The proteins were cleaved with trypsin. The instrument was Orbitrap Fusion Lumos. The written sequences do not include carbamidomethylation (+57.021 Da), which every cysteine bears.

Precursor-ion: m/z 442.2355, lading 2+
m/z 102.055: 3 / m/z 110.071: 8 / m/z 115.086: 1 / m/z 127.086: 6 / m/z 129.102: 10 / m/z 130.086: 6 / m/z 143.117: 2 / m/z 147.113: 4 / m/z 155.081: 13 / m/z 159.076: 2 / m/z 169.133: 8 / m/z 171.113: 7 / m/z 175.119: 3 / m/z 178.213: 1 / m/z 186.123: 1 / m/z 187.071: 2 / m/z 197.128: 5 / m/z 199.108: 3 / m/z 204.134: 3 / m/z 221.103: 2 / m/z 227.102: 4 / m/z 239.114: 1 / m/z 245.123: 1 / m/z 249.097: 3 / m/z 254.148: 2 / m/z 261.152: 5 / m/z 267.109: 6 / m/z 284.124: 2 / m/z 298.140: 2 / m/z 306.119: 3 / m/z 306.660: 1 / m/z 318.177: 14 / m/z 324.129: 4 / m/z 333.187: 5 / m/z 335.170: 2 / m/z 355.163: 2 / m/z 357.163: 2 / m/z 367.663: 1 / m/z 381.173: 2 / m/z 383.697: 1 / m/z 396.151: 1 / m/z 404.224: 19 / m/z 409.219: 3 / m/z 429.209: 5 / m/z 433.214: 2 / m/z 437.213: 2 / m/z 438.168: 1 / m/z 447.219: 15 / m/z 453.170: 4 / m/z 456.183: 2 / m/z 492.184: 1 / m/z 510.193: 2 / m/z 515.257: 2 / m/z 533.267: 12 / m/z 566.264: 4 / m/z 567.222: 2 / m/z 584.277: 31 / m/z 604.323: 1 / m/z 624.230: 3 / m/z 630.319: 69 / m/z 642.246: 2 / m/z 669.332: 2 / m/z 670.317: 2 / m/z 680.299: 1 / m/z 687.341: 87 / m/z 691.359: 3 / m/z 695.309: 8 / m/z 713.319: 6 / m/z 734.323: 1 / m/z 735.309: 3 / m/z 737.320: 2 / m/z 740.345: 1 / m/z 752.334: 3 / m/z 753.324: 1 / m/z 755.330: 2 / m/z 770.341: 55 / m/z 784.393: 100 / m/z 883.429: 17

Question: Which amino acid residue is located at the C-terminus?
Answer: The residue is arginine (R).

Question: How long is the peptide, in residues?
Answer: It has 9 residues.

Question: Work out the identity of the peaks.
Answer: y1 (175.119), y3 (333.187), y4 (404.224), y5 (533.267), y6 (630.319), y7 (687.341), y8 (784.393), b2 (197.128), b3 (254.148), y2-NH3 (245.123), y5-H2O (515.257), y6-H2O++ (306.660), y7-H2O (669.332), y7-NH3 (670.317), y7-H2O++ (335.170), y8-H2O++ (383.697), a2 (169.133), int PG-CO (127.086), int PG (155.081), int AS (159.076), int PE-CO (199.108), int PE (227.102), int GPE (284.124), int PEA (298.140), int GPEA (355.163), int PGPE (381.173), imm(E) (102.055)

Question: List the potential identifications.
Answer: VPGPEAASR
Probability: 0.99

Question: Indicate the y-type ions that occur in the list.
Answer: y1, y3, y4, y5, y6, y7 and y8.

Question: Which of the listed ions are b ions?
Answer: b2 and b3.